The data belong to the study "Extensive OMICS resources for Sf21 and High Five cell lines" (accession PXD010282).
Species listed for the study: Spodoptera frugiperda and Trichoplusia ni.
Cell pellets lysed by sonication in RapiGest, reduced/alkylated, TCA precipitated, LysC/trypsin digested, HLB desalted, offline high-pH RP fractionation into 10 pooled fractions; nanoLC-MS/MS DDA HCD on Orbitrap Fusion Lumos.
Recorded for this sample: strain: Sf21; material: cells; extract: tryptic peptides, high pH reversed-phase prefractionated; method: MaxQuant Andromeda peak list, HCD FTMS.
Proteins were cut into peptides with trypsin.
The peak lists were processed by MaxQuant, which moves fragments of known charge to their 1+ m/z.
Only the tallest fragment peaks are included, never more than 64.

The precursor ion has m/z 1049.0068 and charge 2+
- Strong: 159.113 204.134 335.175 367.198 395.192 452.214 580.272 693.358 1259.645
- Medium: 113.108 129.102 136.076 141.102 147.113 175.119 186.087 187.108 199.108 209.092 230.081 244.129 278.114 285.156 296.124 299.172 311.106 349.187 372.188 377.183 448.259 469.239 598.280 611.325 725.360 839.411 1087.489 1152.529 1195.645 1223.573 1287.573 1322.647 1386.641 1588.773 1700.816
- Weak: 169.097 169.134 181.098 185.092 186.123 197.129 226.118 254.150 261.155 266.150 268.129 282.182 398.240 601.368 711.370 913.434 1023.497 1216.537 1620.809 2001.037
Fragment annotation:
147.113	y1
204.134	y2
335.175	y3
448.259	y4
611.325	y5
725.360	y6
839.411	y7
1087.489	y9
1216.537	y10
1287.573	y11
1386.641	y12
598.280	b6
711.370	b7
129.102	y1-H2O
186.123	y2-H2O
187.108	y2-NH3
1023.497	y9-CH4SO
1152.529	y10-CH4SO
1223.573	y11-CH4SO
1322.647	y12-CH4SO
1620.809	y15-CH4SO
209.092	b2-H2O
296.124	b3-H2O
395.192	b4-H2O
452.214	b5-H2O
580.272	b6-H2O
693.358	b7-H2O
199.108	a2
185.092	PS internal
186.087	GQ internal
226.118	SVG-H2O internal
244.129	SVG internal
278.114	NY internal
285.156	VGQ internal
299.172	GQI internal
372.188	SVGQ internal
398.240	VGQI internal
469.239	PSVGQ internal
136.076	imm. Y
Best hit: EPSVGQIVAETM[+15.9949]NNYLMGK (0.99)
PTMs: oxidation on M12 | Formula: C89H145N23O31S2 | Intensity explained: 63% | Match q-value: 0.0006 | Protein match: MKI67 FHA domain-interacting nucleolar phosphoprotein (LOC118268275, A0A9R0EJF3) | Location: 123-141 | Neutral mass: 2095.999 Da